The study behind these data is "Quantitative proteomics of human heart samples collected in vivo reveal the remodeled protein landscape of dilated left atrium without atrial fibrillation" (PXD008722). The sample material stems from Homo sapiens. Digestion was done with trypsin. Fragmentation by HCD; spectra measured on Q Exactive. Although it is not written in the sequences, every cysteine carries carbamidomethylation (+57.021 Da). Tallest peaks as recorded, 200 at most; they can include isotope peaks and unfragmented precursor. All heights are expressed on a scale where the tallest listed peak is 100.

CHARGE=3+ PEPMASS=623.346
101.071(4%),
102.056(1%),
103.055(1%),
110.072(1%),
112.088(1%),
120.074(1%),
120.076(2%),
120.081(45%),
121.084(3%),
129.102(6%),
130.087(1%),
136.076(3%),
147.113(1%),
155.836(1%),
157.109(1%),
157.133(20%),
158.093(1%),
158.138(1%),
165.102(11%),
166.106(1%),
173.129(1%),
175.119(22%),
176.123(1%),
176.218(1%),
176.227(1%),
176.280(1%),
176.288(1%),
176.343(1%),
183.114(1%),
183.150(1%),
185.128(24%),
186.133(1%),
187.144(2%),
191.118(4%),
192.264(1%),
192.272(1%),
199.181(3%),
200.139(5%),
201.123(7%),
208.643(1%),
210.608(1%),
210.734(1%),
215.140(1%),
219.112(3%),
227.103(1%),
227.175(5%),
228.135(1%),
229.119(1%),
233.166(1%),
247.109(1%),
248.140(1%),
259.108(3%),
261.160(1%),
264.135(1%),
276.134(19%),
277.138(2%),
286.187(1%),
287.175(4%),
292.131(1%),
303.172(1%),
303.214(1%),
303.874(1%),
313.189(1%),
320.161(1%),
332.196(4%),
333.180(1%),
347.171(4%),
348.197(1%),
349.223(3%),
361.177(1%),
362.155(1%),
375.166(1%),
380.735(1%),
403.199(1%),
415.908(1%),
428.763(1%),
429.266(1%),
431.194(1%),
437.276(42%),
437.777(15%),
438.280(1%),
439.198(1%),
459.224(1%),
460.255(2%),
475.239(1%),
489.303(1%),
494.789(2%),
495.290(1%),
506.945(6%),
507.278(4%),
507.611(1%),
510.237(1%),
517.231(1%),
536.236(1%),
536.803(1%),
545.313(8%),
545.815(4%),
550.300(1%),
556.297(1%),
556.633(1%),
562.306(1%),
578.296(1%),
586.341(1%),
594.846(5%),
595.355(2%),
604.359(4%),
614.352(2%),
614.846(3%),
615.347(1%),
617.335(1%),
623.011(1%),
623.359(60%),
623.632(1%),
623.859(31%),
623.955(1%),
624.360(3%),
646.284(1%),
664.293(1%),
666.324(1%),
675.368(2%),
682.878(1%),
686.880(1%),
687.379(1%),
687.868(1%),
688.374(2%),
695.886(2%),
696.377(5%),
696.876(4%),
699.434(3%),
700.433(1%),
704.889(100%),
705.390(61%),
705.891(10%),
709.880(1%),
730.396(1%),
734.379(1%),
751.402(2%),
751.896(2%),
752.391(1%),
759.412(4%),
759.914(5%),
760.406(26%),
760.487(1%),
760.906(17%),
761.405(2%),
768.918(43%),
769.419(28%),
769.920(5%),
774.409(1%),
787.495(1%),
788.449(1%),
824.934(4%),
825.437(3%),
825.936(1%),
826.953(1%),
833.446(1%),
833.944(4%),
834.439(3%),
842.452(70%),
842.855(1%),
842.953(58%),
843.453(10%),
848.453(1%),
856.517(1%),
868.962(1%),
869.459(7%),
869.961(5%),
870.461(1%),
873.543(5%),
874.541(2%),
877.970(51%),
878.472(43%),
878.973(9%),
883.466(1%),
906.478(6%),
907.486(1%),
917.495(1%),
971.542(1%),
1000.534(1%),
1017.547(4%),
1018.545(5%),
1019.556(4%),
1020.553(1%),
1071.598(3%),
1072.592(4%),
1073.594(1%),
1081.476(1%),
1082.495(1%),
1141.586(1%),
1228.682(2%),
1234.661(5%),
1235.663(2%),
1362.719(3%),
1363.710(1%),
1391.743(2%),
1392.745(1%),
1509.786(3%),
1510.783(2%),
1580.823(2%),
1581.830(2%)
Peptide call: IAFQYGVTDLRGMLKR (99%)
Modified residues: none; Theoretical neutral mass: 1867.0138 Da; Share of listed intensity explained: 77%; Protein: Myosin-binding protein C, cardiac-type (MYBPC3, Q14896); Stretches of unproven order: Y5-G6, G12-L14
Assigned peaks:
- 704.889: y12 2+
- 842.452: y14 2+
- 705.390: y12 2+ iso1
- 842.953: y14 2+ iso1
- 877.970: y15 2+
- 120.081: immonium F
- 768.918: y13 2+
- 878.472: y15 2+ iso1
- 437.276: y7 2+
- 769.419: y13 2+ iso1
- 760.406: y13-NH3 2+
- 185.128: b2
- 175.119: y1
- 157.133: a2
- 276.134: int. FQ
- 760.906: y13-NH3 2+ iso1
- 437.777: y7 2+ iso1
- 705.891: y12 2+ iso2
- 843.453: y14 2+ iso2
- 878.973: y15 2+ iso2
- 545.313: y9 2+
- 201.123: int. VT
- 869.459: y15-NH3 2+
- 759.914: y13-H2O 2+
- 873.543: y7
- 200.139: y3-NH3 2+
- 696.377: y12-NH3 2+
- 869.961: y15-NH3 2+ iso1
- 769.920: y13 2+ iso2
- 594.846: y10 2+
- 347.171: int. AFQ
- 191.118: int. AF-CO
- 332.196: b3
- 101.071: immonium Q
- 1072.592: y9-NH3
- 833.944: y14-NH3 2+
- 696.876: y12-NH3 2+ iso1
- 604.359: y5
- 545.815: y9 2+ iso1
- 614.846: y11-NH3 2+
- 136.076: immonium Y
- 121.084: immonium F iso1
- 1071.598: y9-H2O
- 219.112: int. AF
- 834.439: y14-NH3 2+ iso1
- 494.789: y8 2+
- 761.405: y13-NH3 2+ iso2
- 1228.682: y11-NH3
- 874.541: y7 iso1
- 277.138: int. FQ iso1
- 614.352: y11-H2O 2+
- 1391.743: y12-NH3
- 695.886: y12-H2O 2+
- 460.255: b4
- 186.133: b2 iso1
- 438.280: y7 2+ iso2
- 617.335: p-H2O 3+
- 510.237: int. AFQY
- 264.135: int. QY-CO
- 439.198: int. FQY
- 428.763: y7-NH3 2+
- 971.542: y8-NH3
- 833.446: y14-H2O 2+
- 615.347: y11-NH3 2+ iso1
- 495.290: y8 2+ iso1
- 856.517: y7-NH3
- 158.138: a2 iso1
- 292.131: int. QY
- 158.093: y1-NH3
- 1073.594: y9-NH3 iso1
- 774.409: b14-H2O 2+
- 868.962: y15-H2O 2+
- 536.803: y9-NH3 2+
- 248.140: int. FQ-CO
- 173.129: int. VT-CO
- 1392.745: y12-NH3 iso1
- 429.266: y7-NH3 2+ iso1
- 183.114: int. VT-H2O
- 380.735: y6 2+
- 229.119: int. DL
- 870.461: y15-NH3 2+ iso2
- 320.161: int. YGV
- 176.123: y1 iso1
- 286.187: y2-NH3
- 157.109: y1-H2O
- 303.214: y2
- 112.088: immonium R-NH3